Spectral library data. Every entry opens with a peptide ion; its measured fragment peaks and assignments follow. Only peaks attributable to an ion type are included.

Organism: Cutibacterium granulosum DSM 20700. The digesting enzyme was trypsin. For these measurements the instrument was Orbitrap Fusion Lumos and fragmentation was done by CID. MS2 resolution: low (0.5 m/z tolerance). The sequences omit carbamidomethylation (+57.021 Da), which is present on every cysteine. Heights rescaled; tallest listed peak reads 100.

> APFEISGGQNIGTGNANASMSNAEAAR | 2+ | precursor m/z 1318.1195
445.20 9 b4
517.37 9 y5
631.47 8 y6
718.47 37 y7
719.39 19 y7 M+1
849.41 25 y8
887.47 12 b9
936.51 44 y9
937.60 23 y9 M+1
1007.49 23 y10
1008.59 16 y10 M+1
1097.52 25 b11-NH3
1098.68 8 b11-NH3 M+1
1114.61 61 b11
1115.62 28 b11 M+1
1121.59 41 y11
1122.72 18 y11 M+1
1160.91 15 y24^2+
1192.48 17 y12
1193.50 11 y12 M+1
1254.73 12 b13-H2O
1273.67 15 y26-H2O^2+
1306.76 9 y13
1363.68 34 y14
1364.74 24 y14 M+1
1443.80 9 b15
1464.74 9 y15
1504.73 19 y16-NH3
1505.77 8 y16-NH3 M+1
1521.81 100 y16
1522.79 59 y16 M+1
1628.85 11 b17
1634.87 20 y17
1699.86 10 b18
1748.90 17 y18
1933.99 9 y20
1934.96 9 y20 M+1
1974.10 8 y21-NH3
1991.10 8 y21
Match probability: 99%

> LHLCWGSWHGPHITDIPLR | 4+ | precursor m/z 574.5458
175.15 12 y1
251.17 87 b2
364.19 26 b3
385.27 61 y3
386.40 17 y3 M+1
414.44 19 y7^2+
498.45 56 y4
499.34 14 y4 M+1
613.36 55 y5
614.34 13 y5 M+1
628.62 31 y11^2+
682.63 44 y17^3+
714.55 100 y6
715.42 49 y6 M+1
735.11 80 b12^2+
791.49 18 b13^2+
Match probability: 99%

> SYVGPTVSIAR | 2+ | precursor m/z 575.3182
223.09 52 a2
251.06 63 b2
350.19 35 b3
351.17 10 b3 M+1
359.22 6 y3
372.41 9 y7^2+
379.18 4 a4
389.20 4 b4-H2O
407.20 23 b4
408.22 5 b4 M+1
446.29 28 y4
447.24 5 y4 M+1
450.42 51 y9^2+
566.20 12 parent-H2O^2+
646.33 5 y6
704.27 13 b7
743.49 45 y7
744.48 18 y7 M+1
800.50 100 y8
801.48 32 y8 M+1
899.65 54 y9
900.67 20 y9 M+1
Match probability: 99%

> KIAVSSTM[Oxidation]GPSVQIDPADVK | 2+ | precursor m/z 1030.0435
412.36 5 b4
529.32 100 y5
530.31 26 y5 M+1
644.42 12 y6
645.38 4 y6 M+1
757.41 8 y7
834.51 8 b8
868.53 11 y8-NH3
885.56 9 y8
891.60 5 b9
984.72 5 y9
1168.66 7 y11
1169.77 5 y11 M+1
1174.73 19 b12
1175.63 9 b12 M+1
1225.79 11 y12
1302.72 7 b13
1303.82 6 b13 M+1
1372.77 5 y13
1373.79 4 y13 M+1
1415.85 14 b14
1416.87 14 b14 M+1
1530.90 65 b15
1531.93 62 b15 M+1
1647.92 9 y16
1648.98 8 y16 M+1
1814.01 16 b18
1814.94 18 b18 M+1
Match probability: 99%